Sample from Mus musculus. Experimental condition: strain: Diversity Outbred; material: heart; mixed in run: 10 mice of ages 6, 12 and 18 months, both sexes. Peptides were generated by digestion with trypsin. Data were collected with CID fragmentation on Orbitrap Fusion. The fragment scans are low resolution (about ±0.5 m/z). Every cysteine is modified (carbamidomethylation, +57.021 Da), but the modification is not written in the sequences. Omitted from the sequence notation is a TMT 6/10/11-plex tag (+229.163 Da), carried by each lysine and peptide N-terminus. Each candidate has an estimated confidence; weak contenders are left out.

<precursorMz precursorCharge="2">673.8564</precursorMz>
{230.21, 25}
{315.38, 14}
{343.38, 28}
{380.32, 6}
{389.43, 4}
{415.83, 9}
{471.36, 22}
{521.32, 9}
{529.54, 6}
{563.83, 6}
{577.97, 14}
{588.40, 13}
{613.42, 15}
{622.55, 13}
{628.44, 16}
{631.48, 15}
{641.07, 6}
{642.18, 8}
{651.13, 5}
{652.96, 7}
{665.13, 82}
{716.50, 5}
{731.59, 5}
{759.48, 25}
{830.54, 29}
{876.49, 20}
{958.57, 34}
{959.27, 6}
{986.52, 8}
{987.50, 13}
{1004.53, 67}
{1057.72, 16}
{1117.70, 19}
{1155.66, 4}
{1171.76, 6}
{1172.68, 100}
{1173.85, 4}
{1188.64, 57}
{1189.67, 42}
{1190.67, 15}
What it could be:
  IQCQAQVDR 99%
PTMs: only the fixed ones | Share of listed intensity explained: 65% | Cleavages seen: 8 of 8 | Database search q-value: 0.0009 | Protein: Glycogen phosphorylase, brain form (Pygb, Q8CI94) | Termini: one end was not made by the enzyme
Ions assigned:
b8 1172.68
precursor-H2O^2 665.13
y8 1004.53
b6 958.57
b5 830.54
b1 343.38
b4 759.48
b2 471.36
y7 876.49
b7 1057.72
b3 631.48
b3-H2O 613.42
a1 315.38
y8-NH3 987.50
y5 588.40
y8-H2O 986.52
y6 716.50
a4 731.59
b8+i 1173.85
b8-NH3 1155.66
y3 389.43